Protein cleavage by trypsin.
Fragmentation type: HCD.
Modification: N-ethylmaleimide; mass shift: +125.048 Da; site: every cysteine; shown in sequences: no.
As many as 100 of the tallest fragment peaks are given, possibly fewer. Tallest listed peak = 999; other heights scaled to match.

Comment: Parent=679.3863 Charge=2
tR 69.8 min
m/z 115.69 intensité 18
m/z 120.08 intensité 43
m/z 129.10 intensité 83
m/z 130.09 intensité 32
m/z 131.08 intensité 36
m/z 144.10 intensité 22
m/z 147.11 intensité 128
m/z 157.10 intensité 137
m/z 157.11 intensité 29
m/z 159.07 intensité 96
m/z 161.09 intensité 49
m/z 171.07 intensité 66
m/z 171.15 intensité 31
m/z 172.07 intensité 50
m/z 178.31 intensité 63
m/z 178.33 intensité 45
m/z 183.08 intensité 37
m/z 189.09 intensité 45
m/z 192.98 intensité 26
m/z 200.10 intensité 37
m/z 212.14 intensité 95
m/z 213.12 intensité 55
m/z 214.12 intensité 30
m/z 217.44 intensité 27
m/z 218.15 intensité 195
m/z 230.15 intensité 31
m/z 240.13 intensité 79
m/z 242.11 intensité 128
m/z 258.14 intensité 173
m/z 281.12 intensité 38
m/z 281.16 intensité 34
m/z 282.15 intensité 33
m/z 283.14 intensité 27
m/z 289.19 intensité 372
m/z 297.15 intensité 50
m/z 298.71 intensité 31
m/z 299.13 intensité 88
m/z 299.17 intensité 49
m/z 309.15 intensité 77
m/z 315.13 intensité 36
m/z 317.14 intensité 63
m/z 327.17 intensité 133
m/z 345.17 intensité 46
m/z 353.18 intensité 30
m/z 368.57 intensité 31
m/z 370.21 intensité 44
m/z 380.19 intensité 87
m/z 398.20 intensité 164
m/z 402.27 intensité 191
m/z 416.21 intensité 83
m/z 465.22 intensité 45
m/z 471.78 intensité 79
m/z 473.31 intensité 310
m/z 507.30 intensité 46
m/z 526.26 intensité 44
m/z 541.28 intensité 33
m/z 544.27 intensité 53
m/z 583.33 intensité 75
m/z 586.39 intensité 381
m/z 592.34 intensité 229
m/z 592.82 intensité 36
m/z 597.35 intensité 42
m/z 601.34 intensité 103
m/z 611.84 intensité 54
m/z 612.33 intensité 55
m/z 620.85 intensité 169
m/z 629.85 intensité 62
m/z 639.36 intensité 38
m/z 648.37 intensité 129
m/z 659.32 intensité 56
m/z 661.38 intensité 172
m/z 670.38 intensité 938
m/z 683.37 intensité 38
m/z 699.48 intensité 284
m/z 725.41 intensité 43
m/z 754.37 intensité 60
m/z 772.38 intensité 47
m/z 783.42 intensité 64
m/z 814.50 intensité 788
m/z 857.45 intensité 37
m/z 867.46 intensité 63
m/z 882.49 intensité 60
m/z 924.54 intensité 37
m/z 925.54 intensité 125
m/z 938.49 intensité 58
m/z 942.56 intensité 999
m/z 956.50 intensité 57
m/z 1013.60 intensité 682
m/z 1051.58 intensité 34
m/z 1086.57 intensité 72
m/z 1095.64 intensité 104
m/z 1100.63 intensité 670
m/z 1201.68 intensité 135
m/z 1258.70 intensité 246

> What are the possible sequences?
VGTSAQDILALAAK (confidence 0.99)

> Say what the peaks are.
mz,ion
147.11,y1
218.15,y2
289.19,y3
402.27,y4
473.31,y5
586.39,y6
699.48,y7
814.50,y8
942.56,y9
471.78,y9²⁺
1013.60,y10
507.30,y10²⁺
1100.63,y11
1201.68,y12
601.34,y12²⁺
1258.70,y13
629.85,y13²⁺
157.10,b2
258.14,b3
345.17,b4
416.21,b5
544.27,b6
772.38,b8
956.50,b10
130.09,y1-NH3
924.54,y9-H2O
925.54,y9-NH3
592.34,y12-H2O²⁺
592.82,y12-NH3²⁺
620.85,y13-H2O²⁺
240.13,b3-H2O
327.17,b4-H2O
398.20,b5-H2O
526.26,b6-H2O
754.37,b8-H2O
867.46,b9-H2O
938.49,b10-H2O
1051.58,b11-H2O
129.10,a2
230.15,a3
670.38,parent-H2O²⁺
131.08,GT-CO internal
159.07,GT internal
161.09,TS-CO internal
171.07,TS-H2O internal
189.09,TS internal
200.10,AQ internal
315.13,AQD internal
317.14,GTSA internal

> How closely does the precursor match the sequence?
Theoretical m/z 679.3879; mass error -2.4 ppm.